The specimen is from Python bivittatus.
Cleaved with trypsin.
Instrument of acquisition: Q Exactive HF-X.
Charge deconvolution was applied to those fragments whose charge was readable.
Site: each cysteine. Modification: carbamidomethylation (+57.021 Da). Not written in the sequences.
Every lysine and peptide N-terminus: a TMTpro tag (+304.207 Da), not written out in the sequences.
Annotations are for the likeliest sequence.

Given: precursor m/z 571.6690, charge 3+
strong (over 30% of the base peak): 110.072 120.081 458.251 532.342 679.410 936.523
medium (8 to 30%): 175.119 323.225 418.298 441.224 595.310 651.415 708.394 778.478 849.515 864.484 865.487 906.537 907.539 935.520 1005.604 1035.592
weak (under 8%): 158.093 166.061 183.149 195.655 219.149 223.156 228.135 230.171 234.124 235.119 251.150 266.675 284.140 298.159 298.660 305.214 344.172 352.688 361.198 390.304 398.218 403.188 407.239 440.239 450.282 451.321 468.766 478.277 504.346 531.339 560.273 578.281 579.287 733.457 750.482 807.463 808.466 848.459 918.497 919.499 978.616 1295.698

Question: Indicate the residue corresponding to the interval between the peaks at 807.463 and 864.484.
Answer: The step is 57.021; glycine (G) has residue mass 57.021 and matches it.

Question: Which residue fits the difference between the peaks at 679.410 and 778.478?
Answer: The two peaks differ by 99.068; this matches valine (V), residue mass 99.068.

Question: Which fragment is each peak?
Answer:
175.119	y(1)
361.198	y(2)
458.251	y(3)
595.310	y(4)
298.159	y(4)^2
708.394	y(5)
807.463	y(6)
864.484	y(7)
935.520	y(8)
1295.698	y(11)
418.298	b(1)
532.342	b(2)
679.410	b(3)
778.478	b(4)
849.515	b(5)
906.537	b(6)
1005.604	b(7)
158.093	y(1)-NH3
344.172	y(2)-NH3
440.239	y(3)-H2O
441.224	y(3)-NH3
578.281	y(4)-NH3
918.497	y(8)-NH3
390.304	a(1)
504.346	a(2)
651.415	a(3)
750.482	a(4)
223.156	internal-IH-CO
228.135	internal-VAG
235.119	internal-HP
251.150	internal-IH
284.140	internal-PW
407.239	internal-GVIH
110.072	imm(H)
120.081	imm(F)
305.214	tag ion

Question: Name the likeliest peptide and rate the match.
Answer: INFVAGVIHPWR, probability 99%

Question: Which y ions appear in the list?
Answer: y1, y2, y3, y4, y5, y6, y7, y8 and y11.

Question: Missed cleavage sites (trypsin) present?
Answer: No.

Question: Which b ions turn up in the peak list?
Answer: b1, b2, b3, b4, b5, b6 and b7.

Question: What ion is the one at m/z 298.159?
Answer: For m/z 298.159, the assignment is y(4)^2: the last 4 residues (HPWR), charge 2+.